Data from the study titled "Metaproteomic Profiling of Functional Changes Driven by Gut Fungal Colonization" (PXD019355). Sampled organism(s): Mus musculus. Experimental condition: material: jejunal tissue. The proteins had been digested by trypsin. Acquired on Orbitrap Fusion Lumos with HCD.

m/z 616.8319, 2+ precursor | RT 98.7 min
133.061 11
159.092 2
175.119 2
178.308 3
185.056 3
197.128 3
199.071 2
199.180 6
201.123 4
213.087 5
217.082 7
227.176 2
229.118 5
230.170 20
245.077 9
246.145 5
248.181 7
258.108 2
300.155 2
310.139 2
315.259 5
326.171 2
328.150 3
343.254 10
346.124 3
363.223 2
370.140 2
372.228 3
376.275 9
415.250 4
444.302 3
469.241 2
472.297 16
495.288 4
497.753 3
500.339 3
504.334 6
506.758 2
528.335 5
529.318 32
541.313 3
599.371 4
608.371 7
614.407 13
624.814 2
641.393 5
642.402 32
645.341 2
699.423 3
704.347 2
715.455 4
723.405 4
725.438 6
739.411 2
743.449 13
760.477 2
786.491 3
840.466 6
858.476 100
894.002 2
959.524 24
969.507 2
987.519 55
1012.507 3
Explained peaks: 858.476 = b6 | 987.519 = b7 | 642.402 = b4 | 529.318 = b3 | 959.524 = a7 | 230.170 = cleaved tag | 472.297 = b2 | 614.407 = a4 | 743.449 = b5 | 133.061 = y1 | 343.254 = b1 | 245.077 = DE internal | 217.082 = TD internal | 725.438 = b5-H2O | 840.466 = b6-H2O | 315.259 = a1 | 246.145 = y2 | 229.118 = y2-NH3 | 715.455 = a5 | 346.124 = TDE internal | 444.302 = a2 | 300.155 = EGL internal | 969.507 = b7-H2O | 704.347 = y6 | 199.071 = TD-H2O internal
Candidate sequences:
1. (+229.16)-LEGLTDEIN: 0.99
Molecular formula: C50[13C]4H90N11[15N]O20; Monoisotopic mass: 1231.6499 Da; Precursor error: -0.5 ppm; Intensity explained: 75%; Cleavages seen: 8 of 8; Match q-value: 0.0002; Source protein: Keratin, type II cytoskeletal 8 (Krt8, P11679); Position in protein: 220-228; Termini: one end was not made by the enzyme